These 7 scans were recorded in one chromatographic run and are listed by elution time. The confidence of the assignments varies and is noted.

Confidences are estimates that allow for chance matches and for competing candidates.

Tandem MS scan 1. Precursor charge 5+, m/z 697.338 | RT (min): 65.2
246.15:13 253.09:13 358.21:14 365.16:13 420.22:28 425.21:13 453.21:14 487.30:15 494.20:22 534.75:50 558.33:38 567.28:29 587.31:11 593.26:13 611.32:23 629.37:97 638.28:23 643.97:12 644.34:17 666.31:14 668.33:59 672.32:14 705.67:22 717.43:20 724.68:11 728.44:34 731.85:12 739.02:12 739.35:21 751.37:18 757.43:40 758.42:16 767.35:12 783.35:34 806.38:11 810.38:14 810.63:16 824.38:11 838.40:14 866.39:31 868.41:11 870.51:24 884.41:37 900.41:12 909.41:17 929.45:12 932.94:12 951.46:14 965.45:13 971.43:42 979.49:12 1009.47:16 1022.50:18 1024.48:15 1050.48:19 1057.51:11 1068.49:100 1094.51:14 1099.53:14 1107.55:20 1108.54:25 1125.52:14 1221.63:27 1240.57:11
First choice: TVVTDHNAIDLDQAKIEDLLATPSTDTFSSAR, carrying a calcium ion in place of two protons (+37.947 Da) at an undetermined site
Reliability: 40%
Identified fragments:
246.15 13 y2
253.09 13 unknown
358.21 14 unknown
365.16 13 unknown
420.22 28 y4
425.21 13 unknown
453.21 14 internal VTDH
487.30 15 unknown
494.20 22 unknown
534.75 50 y10++
558.33 38 unknown
567.28 29 unknown
587.31 11 unknown
593.26 13 unknown
611.32 23 unknown
629.37 97 unknown
638.28 23 unknown
643.97 12 unknown
644.34 17 unknown
666.31 14 unknown
668.33 59 y6
672.32 14 unknown
705.67 22 unknown
717.43 20 unknown
724.68 11 unknown
728.44 34 unknown
731.85 12 unknown
739.02 12 unknown
739.35 21 unknown
751.37 18 unknown
757.43 40 unknown
758.42 16 unknown
767.35 12 unknown
783.35 34 y7
806.38 11 y22+++
810.38 14 unknown
810.63 16 unknown
824.38 11 unknown
838.40 14 b8
866.39 31 y8-H2O
868.41 11 unknown
870.51 24 unknown
884.41 37 y8
900.41 12 unknown
909.41 17 unknown
929.45 12 unknown
932.94 12 unknown
951.46 14 unknown
965.45 13 unknown
971.43 42 y9
979.49 12 unknown
1009.47 16 unknown
1022.50 18 unknown
1024.48 15 unknown
1050.48 19 y10-H2O
1057.51 11 unknown
1068.49 100 y10
1094.51 14 unknown
1099.53 14 unknown
1107.55 20 unknown
1108.54 25 unknown
1125.52 14 unknown
1221.63 27 unknown
1240.57 11 y12

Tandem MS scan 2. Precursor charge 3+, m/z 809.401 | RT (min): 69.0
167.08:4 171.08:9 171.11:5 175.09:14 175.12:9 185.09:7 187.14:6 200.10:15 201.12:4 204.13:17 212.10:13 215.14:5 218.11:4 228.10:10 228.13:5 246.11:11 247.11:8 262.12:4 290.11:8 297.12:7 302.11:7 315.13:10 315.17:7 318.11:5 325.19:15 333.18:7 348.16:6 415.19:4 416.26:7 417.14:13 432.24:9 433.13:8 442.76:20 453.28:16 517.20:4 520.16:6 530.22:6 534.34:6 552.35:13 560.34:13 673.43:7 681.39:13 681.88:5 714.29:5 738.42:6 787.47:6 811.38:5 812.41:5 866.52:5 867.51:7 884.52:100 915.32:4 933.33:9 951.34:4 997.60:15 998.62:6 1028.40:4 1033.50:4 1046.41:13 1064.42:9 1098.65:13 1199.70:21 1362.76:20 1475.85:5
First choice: SGTSW(+15.99)DDWLYTTLPNLKVEGK
Reliability: 55%
Could also be: SGTSWDDW(+15.99)LYTTLPNLKVEGK 20%
The site of the modification is ambiguous.
Identified fragments (first sequence):
167.08 4 unknown
171.08 9 unknown
171.11 5 unknown
175.09 14 unknown
175.12 9 unknown
185.09 7 unknown
187.14 6 internal TL-CO
200.10 15 unknown
201.12 4 unknown
204.13 17 y2
212.10 13 internal PN
215.14 5 internal TL
218.11 4 a3
228.10 10 b3-H2O
228.13 5 internal NL
246.11 11 b3
247.11 8 unknown
262.12 4 internal SW(+15.99)-CO
290.11 8 internal SW(+15.99)
297.12 7 unknown
302.11 7 internal DW
315.13 10 b4-H2O
315.17 7 y3-H2O
318.11 5 internal W(+15.99)D
325.19 15 internal LPN
333.18 7 y3
348.16 6 unknown
415.19 4 internal DWL
416.26 7 unknown
417.14 13 internal DDW
432.24 9 y4
433.13 8 internal W(+15.99)DD
442.76 20 y8++
453.28 16 internal PNLK
517.20 4 b5-H2O
520.16 6 internal SW(+15.99)DD
530.22 6 internal DDWL
534.34 6 unknown
552.35 13 internal PNLKV
560.34 13 y5
673.43 7 y6
681.39 13 internal PNLKVE
681.88 5 y12++
714.29 5 unknown
738.42 6 y13++
787.47 6 y7
811.38 5 unknown
812.41 5 unknown
866.52 5 y8-H2O
867.51 7 unknown
884.52 100 y8
915.32 4 unknown
933.33 9 b8-H2O
951.34 4 b8
997.60 15 y9
998.62 6 unknown
1028.40 4 unknown
1033.50 4 unknown
1046.41 13 b9-H2O
1064.42 9 b9
1098.65 13 y10
1199.70 21 y11
1362.76 20 y12
1475.85 5 y13

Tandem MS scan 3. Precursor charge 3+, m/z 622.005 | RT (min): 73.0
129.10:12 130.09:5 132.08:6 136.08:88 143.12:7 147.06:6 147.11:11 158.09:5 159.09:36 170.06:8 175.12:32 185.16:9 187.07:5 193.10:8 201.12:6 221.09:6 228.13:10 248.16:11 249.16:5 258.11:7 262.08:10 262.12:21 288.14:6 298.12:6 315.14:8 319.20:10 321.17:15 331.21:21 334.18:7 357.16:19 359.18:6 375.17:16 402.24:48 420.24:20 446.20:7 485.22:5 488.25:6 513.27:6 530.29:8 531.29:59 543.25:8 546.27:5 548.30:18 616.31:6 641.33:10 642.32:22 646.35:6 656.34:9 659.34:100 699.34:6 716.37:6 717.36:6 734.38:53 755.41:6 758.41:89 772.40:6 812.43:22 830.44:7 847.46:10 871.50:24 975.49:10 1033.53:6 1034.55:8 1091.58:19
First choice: unassigned

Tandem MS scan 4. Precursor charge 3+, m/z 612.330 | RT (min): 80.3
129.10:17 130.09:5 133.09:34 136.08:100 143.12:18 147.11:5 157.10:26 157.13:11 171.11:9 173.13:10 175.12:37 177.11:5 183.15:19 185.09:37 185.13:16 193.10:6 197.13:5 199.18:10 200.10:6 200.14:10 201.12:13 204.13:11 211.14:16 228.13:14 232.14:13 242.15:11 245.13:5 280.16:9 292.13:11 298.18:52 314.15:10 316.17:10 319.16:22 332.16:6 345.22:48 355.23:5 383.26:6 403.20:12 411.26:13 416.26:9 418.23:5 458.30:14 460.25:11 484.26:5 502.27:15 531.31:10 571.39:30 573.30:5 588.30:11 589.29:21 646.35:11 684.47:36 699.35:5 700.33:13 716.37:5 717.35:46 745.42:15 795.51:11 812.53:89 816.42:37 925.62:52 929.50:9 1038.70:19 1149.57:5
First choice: ISMLAVAGYLVQEN(+0.98)GIR
Reliability: 98%
Modified residues: deamidation on N14
Formula: C81H135N21O25S
Explained intensity: 37%
Backbone bonds with an ion: 9 of 16
Identified fragments:
129.10 17 unknown
130.09 5 unknown
133.09 34 unknown
136.08 100 immonium Y
143.12 18 unknown
147.11 5 unknown
157.10 26 unknown
157.13 11 unknown
171.11 9 unknown
173.13 10 a2
175.12 37 y1
177.11 5 unknown
183.15 19 unknown
185.09 37 unknown
185.13 16 unknown
193.10 6 unknown
197.13 5 unknown
199.18 10 unknown
200.10 6 unknown
200.14 10 unknown
201.12 13 b2
204.13 11 unknown
211.14 16 unknown
228.13 14 internal VAG
232.14 13 unknown
242.15 11 internal AVA
245.13 5 unknown
280.16 9 unknown
292.13 11 internal AGY
298.18 52 unknown
314.15 10 b3-H2O
316.17 10 internal MLA
319.16 22 unknown
332.16 6 b3
345.22 48 y3
355.23 5 internal LAVA
383.26 6 unknown
403.20 12 internal SMLA
411.26 13 unknown
416.26 9 unknown
418.23 5 unknown
458.30 14 unknown
460.25 11 y4
484.26 5 unknown
502.27 15 unknown
531.31 10 unknown
571.39 30 unknown
573.30 5 unknown
588.30 11 unknown
589.29 21 y5
646.35 11 unknown
684.47 36 unknown
699.35 5 y6-H2O
700.33 13 y6-NH3
716.37 5 unknown
717.35 46 y6
745.42 15 unknown
795.51 11 unknown
812.53 89 unknown
816.42 37 y7
925.62 52 unknown
929.50 9 y8
1038.70 19 unknown
1149.57 5 unknown

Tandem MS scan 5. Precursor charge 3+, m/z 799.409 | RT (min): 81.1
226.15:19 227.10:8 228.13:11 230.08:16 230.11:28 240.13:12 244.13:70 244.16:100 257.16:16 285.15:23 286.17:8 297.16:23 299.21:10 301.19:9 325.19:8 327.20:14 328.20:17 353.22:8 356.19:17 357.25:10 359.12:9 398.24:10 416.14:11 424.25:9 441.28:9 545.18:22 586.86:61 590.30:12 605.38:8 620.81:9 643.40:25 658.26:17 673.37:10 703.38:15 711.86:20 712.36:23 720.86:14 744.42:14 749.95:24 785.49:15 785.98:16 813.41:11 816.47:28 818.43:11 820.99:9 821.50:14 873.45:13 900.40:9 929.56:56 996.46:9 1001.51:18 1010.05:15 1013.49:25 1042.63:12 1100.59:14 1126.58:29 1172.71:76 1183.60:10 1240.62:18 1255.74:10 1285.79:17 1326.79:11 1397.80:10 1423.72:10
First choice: INVEQ(+0.98)DLPSDLAVQEAAWGLAR
Reliability: 80%
Identified fragments:
226.15 19 unknown
227.10 8 unknown
228.13 11 b2
230.08 16 unknown
230.11 28 unknown
240.13 12 unknown
244.13 70 unknown
244.16 100 unknown
257.16 16 unknown
285.15 23 unknown
286.17 8 unknown
297.16 23 unknown
299.21 10 a3
301.19 9 unknown
325.19 8 unknown
327.20 14 b3
328.20 17 unknown
353.22 8 unknown
356.19 17 unknown
357.25 10 unknown
359.12 9 unknown
398.24 10 unknown
416.14 11 unknown
424.25 9 unknown
441.28 9 unknown
545.18 22 unknown
586.86 61 unknown
590.30 12 unknown
605.38 8 unknown
620.81 9 unknown
643.40 25 unknown
658.26 17 unknown
673.37 10 y6
703.38 15 unknown
711.86 20 unknown
712.36 23 unknown
720.86 14 unknown
744.42 14 y7
749.95 24 unknown
785.49 15 unknown
785.98 16 unknown
813.41 11 b7
816.47 28 unknown
818.43 11 unknown
820.99 9 unknown
821.50 14 unknown
873.45 13 y8
900.40 9 unknown
929.56 56 unknown
996.46 9 unknown
1001.51 18 y9
1010.05 15 unknown
1013.49 25 unknown
1042.63 12 unknown
1100.59 14 y10
1126.58 29 unknown
1172.71 76 unknown
1183.60 10 unknown
1240.62 18 unknown
1255.74 10 unknown
1285.79 17 unknown
1326.79 11 unknown
1397.80 10 unknown
1423.72 10 unknown

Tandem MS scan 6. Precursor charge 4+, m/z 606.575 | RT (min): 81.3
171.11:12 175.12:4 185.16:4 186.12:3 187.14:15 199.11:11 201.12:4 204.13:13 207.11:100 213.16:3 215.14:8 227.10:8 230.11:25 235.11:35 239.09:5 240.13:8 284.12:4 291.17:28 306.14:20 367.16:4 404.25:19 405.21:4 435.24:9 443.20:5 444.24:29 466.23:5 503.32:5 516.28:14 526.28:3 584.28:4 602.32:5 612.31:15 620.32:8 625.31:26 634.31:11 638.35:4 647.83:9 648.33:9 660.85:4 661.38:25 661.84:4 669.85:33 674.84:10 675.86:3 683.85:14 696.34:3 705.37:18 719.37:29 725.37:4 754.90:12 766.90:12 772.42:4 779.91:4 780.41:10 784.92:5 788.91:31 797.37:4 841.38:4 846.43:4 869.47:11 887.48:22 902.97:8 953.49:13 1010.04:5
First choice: no reliable match

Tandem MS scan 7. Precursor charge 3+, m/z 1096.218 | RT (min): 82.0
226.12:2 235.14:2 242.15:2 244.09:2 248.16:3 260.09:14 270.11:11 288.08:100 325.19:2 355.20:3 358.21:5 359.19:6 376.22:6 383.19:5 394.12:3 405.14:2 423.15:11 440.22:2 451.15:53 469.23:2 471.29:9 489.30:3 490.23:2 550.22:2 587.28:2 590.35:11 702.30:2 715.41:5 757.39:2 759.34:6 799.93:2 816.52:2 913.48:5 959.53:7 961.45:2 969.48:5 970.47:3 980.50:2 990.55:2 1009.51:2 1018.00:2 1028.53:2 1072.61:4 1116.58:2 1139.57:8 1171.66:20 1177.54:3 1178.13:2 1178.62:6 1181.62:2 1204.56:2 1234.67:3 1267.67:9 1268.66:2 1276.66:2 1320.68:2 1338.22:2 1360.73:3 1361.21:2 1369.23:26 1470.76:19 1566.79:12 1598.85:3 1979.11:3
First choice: no peptide assigned

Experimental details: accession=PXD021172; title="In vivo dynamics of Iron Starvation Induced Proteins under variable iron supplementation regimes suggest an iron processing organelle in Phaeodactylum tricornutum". Taxonomy: Phaeodactylum tricornutum. Proteins were digested with trypsin. Analysis was carried out on Q Exactive Plus.